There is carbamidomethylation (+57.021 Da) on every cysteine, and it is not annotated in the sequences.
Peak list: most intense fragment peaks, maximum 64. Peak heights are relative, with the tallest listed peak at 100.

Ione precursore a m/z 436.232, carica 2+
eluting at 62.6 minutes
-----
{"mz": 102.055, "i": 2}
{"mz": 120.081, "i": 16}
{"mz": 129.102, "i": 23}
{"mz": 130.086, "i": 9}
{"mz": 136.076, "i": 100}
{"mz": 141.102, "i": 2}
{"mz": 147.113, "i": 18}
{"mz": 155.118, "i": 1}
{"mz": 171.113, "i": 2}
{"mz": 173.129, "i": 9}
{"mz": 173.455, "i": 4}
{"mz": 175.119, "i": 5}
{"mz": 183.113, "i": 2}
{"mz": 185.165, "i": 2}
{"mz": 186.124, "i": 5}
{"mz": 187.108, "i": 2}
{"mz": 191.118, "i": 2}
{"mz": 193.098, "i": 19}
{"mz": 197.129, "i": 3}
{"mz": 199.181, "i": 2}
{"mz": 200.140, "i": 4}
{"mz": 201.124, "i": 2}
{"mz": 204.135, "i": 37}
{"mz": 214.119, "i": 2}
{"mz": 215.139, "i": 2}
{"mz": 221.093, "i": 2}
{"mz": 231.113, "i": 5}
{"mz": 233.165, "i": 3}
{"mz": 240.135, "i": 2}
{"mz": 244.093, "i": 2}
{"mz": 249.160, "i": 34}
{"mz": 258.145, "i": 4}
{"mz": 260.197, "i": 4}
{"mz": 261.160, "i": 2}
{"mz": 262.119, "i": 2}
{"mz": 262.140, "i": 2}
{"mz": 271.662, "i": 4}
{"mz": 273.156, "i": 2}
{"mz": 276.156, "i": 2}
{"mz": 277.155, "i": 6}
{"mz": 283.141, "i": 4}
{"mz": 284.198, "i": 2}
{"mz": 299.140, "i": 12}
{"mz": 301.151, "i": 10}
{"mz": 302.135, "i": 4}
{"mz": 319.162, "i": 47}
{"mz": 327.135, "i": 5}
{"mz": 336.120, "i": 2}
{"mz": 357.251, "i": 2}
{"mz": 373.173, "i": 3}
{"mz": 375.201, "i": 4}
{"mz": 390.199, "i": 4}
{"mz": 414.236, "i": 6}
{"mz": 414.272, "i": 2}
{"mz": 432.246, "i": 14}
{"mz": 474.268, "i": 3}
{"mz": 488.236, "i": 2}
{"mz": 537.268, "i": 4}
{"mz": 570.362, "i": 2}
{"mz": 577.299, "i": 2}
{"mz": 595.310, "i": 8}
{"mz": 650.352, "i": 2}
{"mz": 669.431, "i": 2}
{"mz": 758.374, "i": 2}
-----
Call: IYDFSVK
How sure: 80%
Close rivals: another sequence or form (20%)
Neutral mass: 870.449 Da
Fragment matches: F immonium (120.081) | y1-H2O (129.102) | y1-NH3 (130.086) | Y immonium (136.076) | y1 (147.113) | a2 (249.160) | b2 (277.155) | y5-H2O (577.299) | y5 (595.310) | y6 (758.374)

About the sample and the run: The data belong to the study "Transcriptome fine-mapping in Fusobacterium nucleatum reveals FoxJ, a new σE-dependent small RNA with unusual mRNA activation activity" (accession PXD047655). organism=Fusobacterium nucleatum subsp. nucleatum ATCC 23726. The sample: strain: ATCC 23726; material: cells; genome: NZ_CP028109.1. Digestion: trypsin. Tandem mass spectra were obtained on Orbitrap Fusion by means of HCD fragmentation.